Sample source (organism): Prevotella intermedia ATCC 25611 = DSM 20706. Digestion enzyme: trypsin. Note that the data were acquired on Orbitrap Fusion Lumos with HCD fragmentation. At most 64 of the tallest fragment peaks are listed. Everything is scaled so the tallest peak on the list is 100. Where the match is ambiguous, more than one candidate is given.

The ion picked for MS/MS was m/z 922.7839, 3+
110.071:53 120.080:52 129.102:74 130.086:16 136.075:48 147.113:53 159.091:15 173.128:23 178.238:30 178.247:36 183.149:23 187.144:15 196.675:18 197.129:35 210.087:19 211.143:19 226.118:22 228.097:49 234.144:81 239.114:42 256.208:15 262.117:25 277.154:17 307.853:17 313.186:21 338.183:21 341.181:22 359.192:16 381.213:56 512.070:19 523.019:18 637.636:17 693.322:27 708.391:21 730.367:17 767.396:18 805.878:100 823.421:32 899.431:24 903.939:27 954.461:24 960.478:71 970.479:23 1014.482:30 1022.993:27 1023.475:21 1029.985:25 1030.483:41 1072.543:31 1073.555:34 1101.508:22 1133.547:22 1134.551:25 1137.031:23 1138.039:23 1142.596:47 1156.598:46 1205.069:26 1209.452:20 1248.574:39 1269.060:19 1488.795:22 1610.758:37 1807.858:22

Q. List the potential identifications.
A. ASSLYTVHTPVPAGHDYFDE(me)ALFSK
Conf.: 90%
Not ruled out: -

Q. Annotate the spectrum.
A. y1 = 147.113; y2 = 234.144; y3 = 381.213; y6 = 708.391; y7 = 823.421; y8 = 970.479; y9 = 1133.547; y10 = 1248.574; y11++ = 693.322; y14 = 1610.758; y14++ = 805.878; y16++ = 903.939; y17++ = 954.461; y18++ = 1022.993; b4 = 359.192; b9 = 960.478; b11 = 1156.598; b19++ = 1029.985; b20++ = 1101.508; b21++ = 1137.031; y1-H2O = 129.102; y1-NH3 = 130.086; y18-NH3++ = 1014.482; b3-H2O = 228.097; b4-H2O = 341.181; internal PV = 197.129; internal PAG = 226.118; internal HT = 239.114; internal LY = 277.154; internal TVH = 338.183; immonium H = 110.071; immonium F = 120.080; immonium Y = 136.075; b19++ isotope = 1030.483; y9 isotope = 1134.551

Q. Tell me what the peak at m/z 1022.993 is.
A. The peak at m/z 1022.993 is assigned to y18++, which represents the last 18 residues (HTPVPAGHDYFDEALFSK), charge 2+.

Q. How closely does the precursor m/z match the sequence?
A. The theoretical value, m/z 922.7852, yields a relative error of -1.4 ppm.

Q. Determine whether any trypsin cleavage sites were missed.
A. No, none.